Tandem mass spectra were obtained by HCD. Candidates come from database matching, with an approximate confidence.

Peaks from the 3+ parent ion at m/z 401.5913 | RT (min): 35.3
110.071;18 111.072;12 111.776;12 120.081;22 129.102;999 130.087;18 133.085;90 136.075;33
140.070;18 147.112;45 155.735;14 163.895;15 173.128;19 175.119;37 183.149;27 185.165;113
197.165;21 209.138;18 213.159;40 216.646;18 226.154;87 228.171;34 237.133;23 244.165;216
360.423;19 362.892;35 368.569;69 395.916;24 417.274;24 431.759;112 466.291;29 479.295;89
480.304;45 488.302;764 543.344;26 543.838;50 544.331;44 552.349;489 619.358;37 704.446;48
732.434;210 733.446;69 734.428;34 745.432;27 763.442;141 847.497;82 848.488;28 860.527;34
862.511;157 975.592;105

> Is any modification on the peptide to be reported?
No, none to report.

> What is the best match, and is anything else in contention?
VKLVVRYTPK
Assignment confidence: 99%
Lower-ranked matches: n/a

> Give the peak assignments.
  147.112 y1 +K
  244.165 y2 +P
  763.442 y6
  862.511 y7 +V
  431.759 y7^2+
  975.592 y8 +L
  488.302 y8^2+
  552.349 y9^2+ +K
  368.569 y9^3+
  228.171 b2 +VK
  480.304 b8^2+
  129.102 y1-18
  130.087 y1-17
  226.154 y2-18
  745.432 y6-18
  479.295 y8-18^2+
  543.344 y9-18^2+
  543.838 y9-17^2+
  395.916 p-17^3+
  185.165 LV-28 internal
  213.159 LV internal
  136.075 Imm-Y